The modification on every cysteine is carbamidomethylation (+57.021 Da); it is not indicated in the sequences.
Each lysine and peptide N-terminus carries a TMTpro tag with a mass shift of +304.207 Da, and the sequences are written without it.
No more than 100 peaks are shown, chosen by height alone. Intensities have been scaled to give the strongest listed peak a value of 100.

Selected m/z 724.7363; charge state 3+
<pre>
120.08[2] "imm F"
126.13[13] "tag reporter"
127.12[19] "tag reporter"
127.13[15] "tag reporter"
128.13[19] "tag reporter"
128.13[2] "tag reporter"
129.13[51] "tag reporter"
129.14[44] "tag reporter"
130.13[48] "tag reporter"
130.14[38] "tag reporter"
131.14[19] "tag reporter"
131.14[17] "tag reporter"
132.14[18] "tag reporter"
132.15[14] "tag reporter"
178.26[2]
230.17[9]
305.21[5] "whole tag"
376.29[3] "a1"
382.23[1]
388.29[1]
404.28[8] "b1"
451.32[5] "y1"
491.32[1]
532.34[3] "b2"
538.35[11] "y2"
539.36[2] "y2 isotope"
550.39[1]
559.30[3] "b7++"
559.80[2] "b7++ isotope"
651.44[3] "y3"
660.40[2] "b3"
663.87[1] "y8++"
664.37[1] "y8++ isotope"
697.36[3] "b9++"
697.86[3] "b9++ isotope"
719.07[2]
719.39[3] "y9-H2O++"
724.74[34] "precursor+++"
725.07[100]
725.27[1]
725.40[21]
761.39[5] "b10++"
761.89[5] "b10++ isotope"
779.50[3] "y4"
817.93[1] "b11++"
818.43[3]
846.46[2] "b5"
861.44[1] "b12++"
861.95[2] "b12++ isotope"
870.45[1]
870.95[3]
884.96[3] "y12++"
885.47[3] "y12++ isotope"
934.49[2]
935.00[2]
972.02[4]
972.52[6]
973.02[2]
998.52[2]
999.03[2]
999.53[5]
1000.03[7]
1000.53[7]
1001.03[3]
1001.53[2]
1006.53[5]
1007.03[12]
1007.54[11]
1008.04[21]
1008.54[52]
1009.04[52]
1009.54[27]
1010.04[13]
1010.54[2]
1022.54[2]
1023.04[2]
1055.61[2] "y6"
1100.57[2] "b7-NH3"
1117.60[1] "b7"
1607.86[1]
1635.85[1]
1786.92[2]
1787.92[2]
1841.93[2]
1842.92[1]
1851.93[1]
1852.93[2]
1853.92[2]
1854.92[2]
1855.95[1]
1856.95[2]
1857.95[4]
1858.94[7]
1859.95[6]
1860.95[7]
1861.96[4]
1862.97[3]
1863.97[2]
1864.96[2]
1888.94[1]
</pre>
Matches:
1. VQQGERDFEQISK (99%)
PTMs: only the fixed ones | Formula: C82[13C]14H156N22[15N]4O30 | Monoisotopic mass: 2171.1832 Da | Error: +1.8 ppm | Cleavages seen: 9 of 12 | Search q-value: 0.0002 | Protein match: Sorting nexin-2 (Snx2, Q9CWK8) | Position in protein: 457-469 | Protein's organism: Mus musculus

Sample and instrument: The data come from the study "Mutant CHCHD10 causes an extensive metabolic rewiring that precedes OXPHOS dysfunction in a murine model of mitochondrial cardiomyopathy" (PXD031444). The sample material stems from Mus musculus. The proteins had been digested by trypsin. The mass spectrometer used was Orbitrap Fusion Lumos, with HCD as the fragmentation method.